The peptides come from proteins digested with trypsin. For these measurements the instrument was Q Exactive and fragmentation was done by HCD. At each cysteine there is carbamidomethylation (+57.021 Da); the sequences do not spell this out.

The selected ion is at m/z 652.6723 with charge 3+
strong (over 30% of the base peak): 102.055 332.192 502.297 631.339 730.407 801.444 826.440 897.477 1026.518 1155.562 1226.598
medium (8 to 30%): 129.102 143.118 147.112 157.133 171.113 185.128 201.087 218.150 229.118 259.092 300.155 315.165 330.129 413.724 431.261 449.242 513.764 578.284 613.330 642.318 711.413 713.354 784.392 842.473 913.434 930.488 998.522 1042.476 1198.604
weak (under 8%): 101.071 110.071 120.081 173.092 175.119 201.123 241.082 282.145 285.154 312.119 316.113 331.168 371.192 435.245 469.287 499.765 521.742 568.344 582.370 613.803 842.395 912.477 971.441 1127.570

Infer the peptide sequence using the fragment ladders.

The precursor m/z of 652.6723 at charge 3+ translates to a neutral mass of 1954.995 Da.

Starting from water plus a proton (19.018), the y series reads from the C-terminus:
y1 147.112: +128.094 = K
y2 218.150: +71.038 = A
y3 332.192: +114.042 = N
y4 431.261: +99.069 = V
y5 502.297: +71.036 = A
y6 631.339: +129.042 = E
y7 730.407: +99.068 = V
y8 801.444: +71.037 = A
y9 930.488: +129.044 = E
Interval from the last y ion to the full peptide (MH+): 1025.51 = residues left unassigned

The b-ion series, read from the N-terminus, with a start of 1.007 (one proton):
b2 185.128: +184.121 = a gap that fits A + L/I (order open)
b4 469.287: +284.159 = a gap that fits Q + R (order open)
b5 582.370: +113.083 = L/I
b6 711.413: +129.043 = possibly E
b7 826.440: +115.027 = D
b8 897.477: +71.037 = A
b9 1026.518: +129.041 = E
b10 1155.562: +129.044 = E
b11 1226.598: +71.036 = A

These steps get as far as <184.121><284.159>L<129.043>DAEEAVEAVNAK, leaving the gaps open. L = Leu or Ile.

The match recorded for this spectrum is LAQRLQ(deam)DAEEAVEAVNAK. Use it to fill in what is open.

LA accounts for the 184.121 gap (calc. 184.121).
QR accounts for the 284.159 gap (calc. 284.160).
Q(deam) accounts for the 129.043 gap (calc. 129.043).
The peptide's calculated mass is 1954.996 Da.

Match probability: 0.98
Marked peaks: imm(Q) = 101.071; imm(E) = 102.055; y1-H2O+ = 129.102; AV-CO internal = 143.118; y1+ = 147.112; a2+ = 157.133; AV internal = 171.113; AE-CO internal = 173.092; b2+ = 185.128; AE internal = 201.087; y2-NH3+ = 201.123; y2+ = 218.150; VE internal = 229.118; EE-H2O internal = 241.082; EE internal = 259.092; EAV-H2O internal = 282.145; AVN internal = 285.154; EAV internal = 300.155; AEE-H2O internal = 312.119; y3-NH3+ = 315.165; Q(deam)DA internal = 316.113; AEE internal = 330.129; y3+ = 332.192; AVEA internal = 371.192; b7++ = 413.724; y4+ = 431.261; b8++ = 449.242; b4+ = 469.287; y5+ = 502.297; b9++ = 513.764; b10++ = 578.284; b5+ = 582.370; y6-H2O+ = 613.330; b11++ = 613.803; y6+ = 631.339; b6+ = 711.413; y7+ = 730.407; y8+ = 801.444; b7+ = 826.440; b8+ = 897.477; y9-H2O+ = 912.477; y9+ = 930.488; a9+ = 998.522; b9+ = 1026.518; a10+ = 1127.570; b10+ = 1155.562; a11+ = 1198.604; b11+ = 1226.598